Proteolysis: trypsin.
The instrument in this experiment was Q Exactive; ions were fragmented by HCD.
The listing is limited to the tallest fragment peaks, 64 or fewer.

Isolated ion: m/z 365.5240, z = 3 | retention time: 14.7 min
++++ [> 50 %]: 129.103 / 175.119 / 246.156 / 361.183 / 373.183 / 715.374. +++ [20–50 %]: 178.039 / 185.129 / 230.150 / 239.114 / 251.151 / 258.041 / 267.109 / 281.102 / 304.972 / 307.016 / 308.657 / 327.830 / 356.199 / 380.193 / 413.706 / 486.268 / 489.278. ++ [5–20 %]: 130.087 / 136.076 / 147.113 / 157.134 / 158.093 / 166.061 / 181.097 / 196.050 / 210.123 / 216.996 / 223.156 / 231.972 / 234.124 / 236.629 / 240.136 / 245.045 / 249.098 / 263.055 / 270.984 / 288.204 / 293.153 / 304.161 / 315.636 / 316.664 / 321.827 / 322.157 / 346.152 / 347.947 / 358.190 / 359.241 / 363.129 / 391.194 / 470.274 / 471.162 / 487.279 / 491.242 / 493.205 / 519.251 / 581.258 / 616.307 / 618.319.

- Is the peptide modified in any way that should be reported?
  Yep: deamidation on N7.

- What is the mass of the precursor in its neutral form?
  From (m/z − 1.00728) × 3 we get 1093.550 Da.

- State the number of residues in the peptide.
  9 residues long.

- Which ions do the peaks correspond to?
  175.119 y1; 246.156 y2; 361.183 y3; 181.097 y3²⁺; 489.278 y4; 618.319 y5; 715.374 y6; 358.190 y6²⁺; 491.242 y8²⁺; 327.830 y8³⁺; 251.151 b2; 380.193 b3; 158.093 y1-NH3; 236.629 y4-NH3²⁺; 413.706 y7-H2O²⁺; 223.156 a2; 493.205 internal HEPE

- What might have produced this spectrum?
  - LHEPEKN(deam)AR: almost certain, 99%